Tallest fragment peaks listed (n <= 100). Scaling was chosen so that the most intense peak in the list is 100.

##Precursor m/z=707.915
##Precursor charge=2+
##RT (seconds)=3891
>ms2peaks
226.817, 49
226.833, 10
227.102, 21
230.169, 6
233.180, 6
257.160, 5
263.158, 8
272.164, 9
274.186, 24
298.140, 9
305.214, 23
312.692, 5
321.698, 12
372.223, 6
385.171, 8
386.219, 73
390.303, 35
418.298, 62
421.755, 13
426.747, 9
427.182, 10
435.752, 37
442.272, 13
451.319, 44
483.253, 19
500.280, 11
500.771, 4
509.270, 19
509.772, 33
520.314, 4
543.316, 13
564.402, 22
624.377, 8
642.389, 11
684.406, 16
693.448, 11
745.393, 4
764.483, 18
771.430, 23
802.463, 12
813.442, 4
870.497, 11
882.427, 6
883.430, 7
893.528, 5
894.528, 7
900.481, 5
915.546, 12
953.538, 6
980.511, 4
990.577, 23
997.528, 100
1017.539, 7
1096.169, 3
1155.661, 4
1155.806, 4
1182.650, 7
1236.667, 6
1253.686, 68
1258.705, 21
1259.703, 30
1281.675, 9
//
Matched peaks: y2 at 274.19; y4 at 500.28; y6 at 684.41; y7 at 813.44; y8 at 900.48; y9 at 997.53; b1 at 418.30; b5 at 802.46; b6 at 915.55; y2-NH3 at 257.16; y4-NH3 at 483.25; y9-NH3 at 980.51; a1 at 390.30; internal PSEA at 385.17; tag ion at 305.21
Peptide candidates: {"[TMTpro]-IPSEALPEVR": "99%"}
Mods: a TMTpro tag on the N-terminus | Molecular formula: C57[13C]7H108N14[15N]2O19 | Species: Bdellovibrio bacteriovorus | Measured neutral mass: 1413.815 Da | Order not fixed by the main ion series: P7-E8, V9-R10
Probable co-eluting peptide: [TMTpro]-HTVEVM[Oxidation]IPEAEIK[TMTpro], 3+, precursor 707.40. Ions: y1 at 451.32; b2 at 543.32; y2 at 564.40; b3 at 642.39; y3 at 693.45; y4 at 764.48; b4 at 771.43; b5 at 870.50; y5 at 893.53; y6 at 990.58; b6 at 1017.54

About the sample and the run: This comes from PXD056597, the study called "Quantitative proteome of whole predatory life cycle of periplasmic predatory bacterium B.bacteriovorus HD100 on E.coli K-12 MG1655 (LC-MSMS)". Origin (species): Bdellovibrio bacteriovorus HD100. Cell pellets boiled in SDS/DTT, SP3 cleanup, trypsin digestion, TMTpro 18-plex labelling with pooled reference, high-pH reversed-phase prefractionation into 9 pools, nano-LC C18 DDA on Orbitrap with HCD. Conditions of this sample: strain: HD100 and K-12 MG1655; material: cell pellet; genotype: wild type; medium: Ca/HEPES buffer. Protein cleavage by trypsin. MS used: Orbitrap Fusion Lumos.